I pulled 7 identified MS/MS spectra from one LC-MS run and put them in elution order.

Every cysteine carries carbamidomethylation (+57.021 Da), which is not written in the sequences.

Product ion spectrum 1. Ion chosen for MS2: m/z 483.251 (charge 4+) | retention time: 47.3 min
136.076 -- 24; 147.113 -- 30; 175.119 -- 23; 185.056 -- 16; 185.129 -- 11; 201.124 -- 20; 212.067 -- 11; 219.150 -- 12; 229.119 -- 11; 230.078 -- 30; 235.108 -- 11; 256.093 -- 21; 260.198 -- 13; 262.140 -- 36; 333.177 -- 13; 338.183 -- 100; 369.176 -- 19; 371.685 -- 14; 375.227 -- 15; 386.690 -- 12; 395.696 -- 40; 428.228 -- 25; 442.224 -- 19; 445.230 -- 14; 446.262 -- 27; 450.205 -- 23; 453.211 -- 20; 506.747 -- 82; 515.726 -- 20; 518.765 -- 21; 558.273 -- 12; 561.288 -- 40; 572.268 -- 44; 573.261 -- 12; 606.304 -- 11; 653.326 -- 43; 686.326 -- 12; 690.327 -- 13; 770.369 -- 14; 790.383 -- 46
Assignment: ISERPYHEMLLDAIDK
Confidence: 99%
Close rivals: none in contention
Identified fragments: y1 at 147.113, y2 at 262.140, y3 at 375.227, y4 at 446.262, y5 at 561.288, y15^3 at 606.304, b2 at 201.124, b7^2 at 442.224, b8^2 at 506.747, b9^2 at 572.268, imm. Y at 136.076

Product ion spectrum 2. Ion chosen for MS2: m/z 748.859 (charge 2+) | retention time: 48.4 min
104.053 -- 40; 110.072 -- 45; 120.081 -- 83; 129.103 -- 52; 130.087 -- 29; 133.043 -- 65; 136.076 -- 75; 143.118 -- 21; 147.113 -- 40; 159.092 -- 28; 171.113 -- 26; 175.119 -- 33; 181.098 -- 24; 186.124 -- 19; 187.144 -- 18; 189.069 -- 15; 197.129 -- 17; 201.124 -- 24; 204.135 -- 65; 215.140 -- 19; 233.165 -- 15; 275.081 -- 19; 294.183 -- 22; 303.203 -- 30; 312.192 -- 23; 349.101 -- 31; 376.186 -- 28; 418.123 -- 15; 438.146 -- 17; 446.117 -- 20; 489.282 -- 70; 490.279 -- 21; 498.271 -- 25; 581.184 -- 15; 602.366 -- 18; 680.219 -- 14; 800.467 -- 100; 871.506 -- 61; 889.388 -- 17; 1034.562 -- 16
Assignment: MGCNYAPTIWVGK
Confidence: 99%
Close rivals: none in contention
Identified fragments: y1 at 147.113, y2 at 204.135, y3 at 303.203, y4 at 489.282, y5 at 602.366, y7 at 800.467, y8 at 871.506, y9 at 1034.562, b2 at 189.069, b3 at 349.101, y1-18 at 129.103, y1-17 at 130.087, y2-18 at 186.124, b4-17 at 446.117, b6-17 at 680.219, int(TI-28) at 187.144, int(TI-18) at 197.129, int(TI) at 215.140, int(CN) at 275.081, int(PTI-18) at 294.183, int(PTI) at 312.192, int(CNY) at 438.146, int(PTIW) at 498.271, imm. M at 104.053, imm. C(cam) at 133.043, imm. Y at 136.076, imm. W at 159.092

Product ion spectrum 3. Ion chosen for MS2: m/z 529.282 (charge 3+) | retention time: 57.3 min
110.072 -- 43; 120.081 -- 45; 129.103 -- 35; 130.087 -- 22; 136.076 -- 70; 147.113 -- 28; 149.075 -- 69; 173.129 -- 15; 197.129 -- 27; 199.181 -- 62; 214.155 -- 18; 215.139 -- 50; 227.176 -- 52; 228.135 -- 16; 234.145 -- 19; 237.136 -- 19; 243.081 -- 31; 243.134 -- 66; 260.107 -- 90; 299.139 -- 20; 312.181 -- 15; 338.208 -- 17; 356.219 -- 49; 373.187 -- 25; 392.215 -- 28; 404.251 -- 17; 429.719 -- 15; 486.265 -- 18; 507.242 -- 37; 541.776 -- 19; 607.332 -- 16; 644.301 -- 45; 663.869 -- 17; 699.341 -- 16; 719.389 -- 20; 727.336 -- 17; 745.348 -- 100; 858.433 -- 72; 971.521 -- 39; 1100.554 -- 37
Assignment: MQLLEIITHDGTSK
Confidence: 99%
Close rivals: none in contention
Identified fragments: y1 at 147.113, y2 at 234.145, y4 at 392.215, y5 at 507.242, y6 at 644.301, y7 at 745.348, y8 at 858.433, y8^2 at 429.719, y9 at 971.521, y10 at 1100.554, y11^2 at 607.332, y12^2 at 663.869, b2 at 260.107, b3 at 373.187, y1-18 at 129.103, y1-17 at 130.087, y7-18 at 727.336, y10-18^2 at 541.776, y13-17^2 at 719.389, b2-17 at 243.081, int(IT-18) at 197.129, int(LL-28) at 199.181, int(IT) at 215.139, int(LL) at 227.176, int(LE) at 243.134, int(LLE-18) at 338.208, int(LLE) at 356.219, imm. H at 110.072

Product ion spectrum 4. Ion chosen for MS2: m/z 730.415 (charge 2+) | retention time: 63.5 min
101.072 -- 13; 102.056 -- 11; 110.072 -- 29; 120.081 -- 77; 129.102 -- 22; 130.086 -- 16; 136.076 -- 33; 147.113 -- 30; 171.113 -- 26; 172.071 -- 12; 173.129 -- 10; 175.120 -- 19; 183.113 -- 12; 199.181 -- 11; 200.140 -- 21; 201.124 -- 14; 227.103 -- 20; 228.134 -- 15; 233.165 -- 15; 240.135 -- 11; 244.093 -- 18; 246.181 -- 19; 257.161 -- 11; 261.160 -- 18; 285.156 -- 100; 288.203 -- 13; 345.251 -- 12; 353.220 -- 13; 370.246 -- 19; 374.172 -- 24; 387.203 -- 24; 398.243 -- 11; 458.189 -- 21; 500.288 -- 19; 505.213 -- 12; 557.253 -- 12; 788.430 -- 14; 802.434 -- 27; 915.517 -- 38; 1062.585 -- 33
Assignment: LGNLFLNDDLVVK
Confidence: 99%
Close rivals: none in contention
Identified fragments: y1 at 147.113, y2 at 246.181, y3 at 345.251, y7 at 802.434, y8 at 915.517, y9 at 1062.585, b2 at 171.113, b3 at 285.156, b4 at 398.243, y1-18 at 129.102, y1-17 at 130.086, a3 at 257.161, a4 at 370.246, int(GN) at 172.071, int(NL-28) at 200.140, int(NL) at 228.134, int(LF-28) at 233.165, int(LF) at 261.160, int(LNDD) at 458.189, imm. F at 120.081

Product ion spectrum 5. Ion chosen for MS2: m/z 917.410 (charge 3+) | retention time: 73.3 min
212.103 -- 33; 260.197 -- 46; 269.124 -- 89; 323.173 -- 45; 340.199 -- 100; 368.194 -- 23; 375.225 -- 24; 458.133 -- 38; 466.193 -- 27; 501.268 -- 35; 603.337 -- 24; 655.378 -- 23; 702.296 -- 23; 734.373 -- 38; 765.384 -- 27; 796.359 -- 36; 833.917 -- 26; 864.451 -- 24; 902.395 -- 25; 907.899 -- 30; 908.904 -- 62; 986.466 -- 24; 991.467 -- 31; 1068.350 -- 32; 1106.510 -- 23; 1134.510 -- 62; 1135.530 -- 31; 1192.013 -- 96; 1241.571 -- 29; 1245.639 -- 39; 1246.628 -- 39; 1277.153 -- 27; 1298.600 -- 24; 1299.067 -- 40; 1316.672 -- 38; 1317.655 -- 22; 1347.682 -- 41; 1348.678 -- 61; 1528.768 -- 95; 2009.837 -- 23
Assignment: GPNVDGDDAEDHPDAPTLAEMLDDLK
Confidence: 90%
Close rivals: none in contention
Identified fragments: y2 at 260.197, y3 at 375.225, y5 at 603.337, y6 at 734.373, y11 at 1245.639, y12 at 1316.672, y14 at 1528.768, y21^2 at 1134.510, y22^2 at 1192.013, y23^2 at 1241.571, b3 at 269.124, b4 at 368.194, b5-17 at 466.193, a4 at 340.199

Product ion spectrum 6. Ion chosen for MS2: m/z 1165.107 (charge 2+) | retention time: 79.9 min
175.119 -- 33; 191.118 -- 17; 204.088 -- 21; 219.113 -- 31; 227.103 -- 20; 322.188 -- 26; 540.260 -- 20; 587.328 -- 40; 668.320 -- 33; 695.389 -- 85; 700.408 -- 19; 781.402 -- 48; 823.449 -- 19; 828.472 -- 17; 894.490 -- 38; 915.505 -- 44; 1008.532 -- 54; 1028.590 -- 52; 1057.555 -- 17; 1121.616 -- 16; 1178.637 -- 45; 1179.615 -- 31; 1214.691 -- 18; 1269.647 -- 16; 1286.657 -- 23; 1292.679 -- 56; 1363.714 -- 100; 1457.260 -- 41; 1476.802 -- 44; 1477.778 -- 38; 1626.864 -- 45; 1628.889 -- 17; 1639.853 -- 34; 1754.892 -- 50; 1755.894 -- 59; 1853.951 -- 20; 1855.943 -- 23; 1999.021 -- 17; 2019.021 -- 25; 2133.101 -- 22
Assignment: AFLGSVDYLANGLGQQPYLFR
Confidence: 99%
Close rivals: none in contention
Identified fragments: y1 at 175.119, y2 at 322.188, y5 at 695.389, y6 at 823.449, y8 at 1008.532, y9 at 1121.616, y10 at 1178.637, y11 at 1292.679, y12 at 1363.714, y13 at 1476.802, y14 at 1639.853, y15 at 1754.892, y16 at 1853.951, b2 at 219.113, a2 at 191.118, y15 M+1 at 1755.894

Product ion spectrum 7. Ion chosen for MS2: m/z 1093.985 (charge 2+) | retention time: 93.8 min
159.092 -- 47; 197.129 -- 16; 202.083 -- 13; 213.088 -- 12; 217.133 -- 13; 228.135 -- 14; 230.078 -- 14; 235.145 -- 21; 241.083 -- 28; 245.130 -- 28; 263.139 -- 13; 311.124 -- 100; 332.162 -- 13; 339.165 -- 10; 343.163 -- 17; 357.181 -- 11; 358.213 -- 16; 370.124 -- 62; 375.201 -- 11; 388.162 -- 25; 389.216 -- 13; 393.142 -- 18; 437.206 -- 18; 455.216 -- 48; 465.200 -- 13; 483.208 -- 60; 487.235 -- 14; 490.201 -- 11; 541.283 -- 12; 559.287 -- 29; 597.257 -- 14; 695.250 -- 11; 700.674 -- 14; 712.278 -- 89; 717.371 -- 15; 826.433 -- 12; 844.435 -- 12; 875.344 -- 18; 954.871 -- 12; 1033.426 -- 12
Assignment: [Gln->pyro-Glu]-QEEINDYASPFINSWVYE
Confidence: 90%
Close rivals: none in contention
Identified fragments: y2 at 311.124, b2 at 241.083, b3 at 370.124, b4 at 483.208, b5 at 597.257, b6 at 712.278, b7 at 875.344, b9 at 1033.426, b4-18 at 465.200, b6-17 at 695.250, a2 at 213.088, a4 at 455.216, int(NS) at 202.083, int(PF-28) at 217.133, int(IN) at 228.135, int(ND) at 230.078, int(VY-28) at 235.145, int(PF) at 245.130, int(VY) at 263.139, int(SPF) at 332.162, int(IND) at 343.163, int(PFI) at 358.213, int(FIN) at 375.201, int(NSW) at 388.162, int(NDY) at 393.142, int(PFINS) at 559.287, imm. W at 159.092

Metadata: Protease used: trypsin. The method of fragmentation was HCD.